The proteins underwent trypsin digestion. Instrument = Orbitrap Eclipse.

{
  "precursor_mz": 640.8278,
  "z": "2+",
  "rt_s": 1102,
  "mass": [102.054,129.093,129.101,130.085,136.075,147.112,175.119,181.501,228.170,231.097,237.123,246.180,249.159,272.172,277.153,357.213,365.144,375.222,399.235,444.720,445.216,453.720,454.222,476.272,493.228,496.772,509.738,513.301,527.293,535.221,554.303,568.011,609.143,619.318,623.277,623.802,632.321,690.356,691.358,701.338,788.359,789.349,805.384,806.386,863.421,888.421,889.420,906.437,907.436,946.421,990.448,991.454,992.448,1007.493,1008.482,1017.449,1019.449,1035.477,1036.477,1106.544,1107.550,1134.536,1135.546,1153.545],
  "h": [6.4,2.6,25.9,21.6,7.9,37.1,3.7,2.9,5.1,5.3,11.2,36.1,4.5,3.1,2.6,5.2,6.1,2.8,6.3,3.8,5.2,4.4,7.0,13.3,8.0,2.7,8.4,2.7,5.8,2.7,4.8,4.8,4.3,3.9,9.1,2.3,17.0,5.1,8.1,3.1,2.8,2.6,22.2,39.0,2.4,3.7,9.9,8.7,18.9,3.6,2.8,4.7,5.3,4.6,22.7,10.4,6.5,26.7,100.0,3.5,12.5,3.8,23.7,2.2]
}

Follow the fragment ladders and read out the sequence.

In neutral form, the 2+ precursor at m/z 640.8278 has a mass of 1279.641 Da.

y fragments, read from the C-terminus, starting with one water and one proton (19.018):
y1 147.112: +128.094 = K
y2 246.180: +99.068 = V
y3 375.222: +129.042 = E
y4 476.272: +101.050 = T
Taking the last y ion from MH+ leaves 804.38 = residues not identified by this step

We read the b series from the N-terminus, starting from a proton (1.007):
b? 399.235: +398.228 = residues not identified by this step
b? 527.293: +128.058 = Q
b? 690.356: +163.063 = Y
b? 805.384: +115.028 = maybe D
b? 906.437: +101.053 = T
b? 1035.477: +129.040 = E
b? 1134.536: +99.059 = V
How far from the last b ion to MH+ minus water? 128.10 = K

Partial sequence: <398.228>QY<115.028>TEVK.

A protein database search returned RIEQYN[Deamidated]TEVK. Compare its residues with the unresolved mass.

The gap of 398.228 is RIE, calculated 398.228.
The gap of 115.028 is N[Deamidated], calculated 115.027.
The peptide's calculated mass is 1279.641 Da.

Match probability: 99%
Identified fragments:
147.11: y1
246.18: y2
1035.48: b8
129.10: y1-H2O
805.38: b6
130.09: y1-NH3
632.32: p-NH3 2+
476.27: y4
1017.45: b8-H2O
906.44: b7
136.08: imm(Y)
102.05: imm(E)
399.24: b3
527.29: b4
357.21: y3-H2O
228.17: y2-H2O
690.36: b5
453.72: b7 2+
1134.54: b9
444.72: b7-H2O 2+
888.42: b7-H2O
1106.54: y9-H2O
788.36: b6-NH3
375.22: y3